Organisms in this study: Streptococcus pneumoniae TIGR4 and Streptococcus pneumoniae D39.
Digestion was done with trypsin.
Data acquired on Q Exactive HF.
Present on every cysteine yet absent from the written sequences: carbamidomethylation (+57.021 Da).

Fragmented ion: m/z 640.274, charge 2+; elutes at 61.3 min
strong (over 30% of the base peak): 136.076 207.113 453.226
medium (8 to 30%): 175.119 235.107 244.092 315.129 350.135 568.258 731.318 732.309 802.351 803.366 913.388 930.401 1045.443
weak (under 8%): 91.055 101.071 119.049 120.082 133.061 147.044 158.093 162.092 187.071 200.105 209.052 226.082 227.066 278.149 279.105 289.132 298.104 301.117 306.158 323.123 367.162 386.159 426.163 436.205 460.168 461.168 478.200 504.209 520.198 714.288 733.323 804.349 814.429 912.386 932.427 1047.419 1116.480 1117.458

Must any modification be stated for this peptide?
No modifications to list.

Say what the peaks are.
175.12 y1 +R; 306.16 y2 +M; 453.23 y3 +F; 568.26 y4 +D; 731.32 y5 +Y; 802.35 y6 +A; 930.40 y7 +Q; 1045.44 y8 +D; 1116.48 y9 +A; 235.11 b2 +YA; 350.14 b3 +D; 478.20 b4 +Q; 158.09 y1-NH3; 289.13 y2-NH3; 436.21 y3-NH3; 714.29 y5-NH3; 912.39 y7-H2O; 913.39 y7-NH3; 461.17 b4-NH3; 207.11 a2; 187.07 int. AD; 244.09 int. DQ; 315.13 int. ADQ; 426.16 int. YDF; 101.07 Q immonium; 120.08 F immonium; 136.08 Y immonium

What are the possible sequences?
YADQAYDFMR (99%)